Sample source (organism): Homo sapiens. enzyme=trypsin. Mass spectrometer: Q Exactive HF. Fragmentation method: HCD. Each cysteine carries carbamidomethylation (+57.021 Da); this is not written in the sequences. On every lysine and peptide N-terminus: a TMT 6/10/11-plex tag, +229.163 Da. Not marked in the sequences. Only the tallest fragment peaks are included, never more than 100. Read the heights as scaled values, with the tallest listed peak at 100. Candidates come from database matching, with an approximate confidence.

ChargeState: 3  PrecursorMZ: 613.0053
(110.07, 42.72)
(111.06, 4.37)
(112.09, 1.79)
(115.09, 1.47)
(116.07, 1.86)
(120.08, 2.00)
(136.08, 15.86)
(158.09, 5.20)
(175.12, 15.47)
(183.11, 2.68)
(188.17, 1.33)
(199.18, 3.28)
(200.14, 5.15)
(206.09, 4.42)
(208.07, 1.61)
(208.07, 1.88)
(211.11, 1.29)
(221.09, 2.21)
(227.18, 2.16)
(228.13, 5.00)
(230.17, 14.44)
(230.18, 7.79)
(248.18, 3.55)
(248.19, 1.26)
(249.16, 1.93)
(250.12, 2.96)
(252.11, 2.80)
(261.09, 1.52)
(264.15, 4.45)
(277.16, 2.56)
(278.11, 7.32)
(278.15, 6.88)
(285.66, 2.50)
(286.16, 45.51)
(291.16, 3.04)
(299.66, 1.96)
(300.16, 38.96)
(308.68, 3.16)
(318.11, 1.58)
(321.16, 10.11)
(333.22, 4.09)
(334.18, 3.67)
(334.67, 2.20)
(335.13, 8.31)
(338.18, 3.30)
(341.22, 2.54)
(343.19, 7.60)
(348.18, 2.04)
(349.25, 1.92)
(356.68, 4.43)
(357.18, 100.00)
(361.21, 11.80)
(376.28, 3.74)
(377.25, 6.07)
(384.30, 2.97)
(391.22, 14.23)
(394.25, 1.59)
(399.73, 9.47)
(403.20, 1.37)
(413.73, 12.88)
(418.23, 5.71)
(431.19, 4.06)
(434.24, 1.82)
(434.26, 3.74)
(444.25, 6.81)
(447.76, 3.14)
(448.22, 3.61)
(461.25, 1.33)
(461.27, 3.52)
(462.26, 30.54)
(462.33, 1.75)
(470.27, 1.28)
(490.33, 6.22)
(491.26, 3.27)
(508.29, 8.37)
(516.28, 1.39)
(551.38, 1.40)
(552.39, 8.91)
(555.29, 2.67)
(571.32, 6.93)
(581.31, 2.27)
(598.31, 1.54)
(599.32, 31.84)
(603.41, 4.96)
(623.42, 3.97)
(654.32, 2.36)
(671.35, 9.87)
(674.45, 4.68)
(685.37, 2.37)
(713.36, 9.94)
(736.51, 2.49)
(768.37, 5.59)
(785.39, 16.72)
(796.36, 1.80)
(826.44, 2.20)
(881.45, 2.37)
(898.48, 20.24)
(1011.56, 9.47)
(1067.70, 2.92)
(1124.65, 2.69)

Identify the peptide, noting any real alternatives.
MTHNLLLNYGLYR
Estimated confidence: high

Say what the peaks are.
175.12: y1, 338.18: y2, 508.29: y4, 671.35: y5, 785.39: y6, 898.48: y7, 1011.56: y8, 1124.65: y9, 361.21: b1, 462.26: b2, 599.32: b3, 300.16: b3 2+, 713.36: b4, 357.18: b4 2+, 826.44: b5, 413.73: b5 2+, 470.27: b6 2+, 158.09: y1-NH3, 321.16: y2-NH3, 434.24: y3-NH3, 491.26: y4-NH3, 654.32: y5-NH3, 768.37: y6-NH3, 881.45: y7-NH3, 444.25: b2-H2O, 581.31: b3-H2O, 291.16: b3-H2O 2+, 348.18: b4-H2O 2+, 685.37: b10-NH3 2+, 333.22: a1, 434.26: a2, 571.32: a3, 199.18: internal-LL-CO, 200.14: internal-NL-CO, 221.09: internal-YG, 227.18: internal-LL, 228.13: internal-NL, 250.12: internal-NY-CO, 252.11: internal-HN, 278.11: internal-NY, 334.18: internal-YGL, 335.13: internal-NYG, 341.22: internal-NLL, 448.22: internal-LNYG, 110.07: imm(H), 112.09: imm(R-NH3), 136.08: imm(Y), 230.17: intact tag